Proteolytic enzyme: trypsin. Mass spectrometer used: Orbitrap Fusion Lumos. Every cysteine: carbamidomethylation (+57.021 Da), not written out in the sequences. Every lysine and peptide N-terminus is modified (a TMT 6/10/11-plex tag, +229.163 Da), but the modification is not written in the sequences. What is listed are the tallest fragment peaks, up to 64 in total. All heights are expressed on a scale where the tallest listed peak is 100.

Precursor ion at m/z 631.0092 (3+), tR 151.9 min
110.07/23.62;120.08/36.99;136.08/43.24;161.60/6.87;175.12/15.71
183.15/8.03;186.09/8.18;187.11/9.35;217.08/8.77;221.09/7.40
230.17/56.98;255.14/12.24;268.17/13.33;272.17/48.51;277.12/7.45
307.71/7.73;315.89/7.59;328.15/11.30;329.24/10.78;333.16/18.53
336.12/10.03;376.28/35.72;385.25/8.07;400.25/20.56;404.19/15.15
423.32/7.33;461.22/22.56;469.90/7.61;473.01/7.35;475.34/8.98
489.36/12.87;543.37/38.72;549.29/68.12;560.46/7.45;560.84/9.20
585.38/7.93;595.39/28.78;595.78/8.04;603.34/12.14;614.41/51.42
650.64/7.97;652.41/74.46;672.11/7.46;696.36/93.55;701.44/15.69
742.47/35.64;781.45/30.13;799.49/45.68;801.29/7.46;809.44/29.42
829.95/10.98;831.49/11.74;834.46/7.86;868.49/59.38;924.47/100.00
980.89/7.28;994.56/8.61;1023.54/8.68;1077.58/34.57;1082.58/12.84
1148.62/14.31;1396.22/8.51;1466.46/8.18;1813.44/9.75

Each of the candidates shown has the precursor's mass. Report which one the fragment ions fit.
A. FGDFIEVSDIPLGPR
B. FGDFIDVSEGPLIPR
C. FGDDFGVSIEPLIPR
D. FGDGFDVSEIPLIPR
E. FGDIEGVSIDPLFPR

It's B: FGDFIDVSEGPLIPR. Count of matched b and y ions: 7 for A, 13 for B, 5 for C, 5 for D and 3 for E.

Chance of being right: 0.99
Identified fragments:
175.12 → y1 +R
272.17 → y2 +P
385.25 → y3 +I
595.39 → y5 +PL
652.41 → y6 +G
781.45 → y7 +E
868.49 → y8 +S
1082.58 → y10 +DV
549.29 → b3 +FGD
696.36 → b4 +F
809.44 → b5 +I
924.47 → b6 +D
1023.54 → b7 +V
255.14 → y2-NH3
187.11 → int(VS)
217.08 → int(SE)
268.17 → int(GPL)
120.08 → immonium F
230.17 → intact tag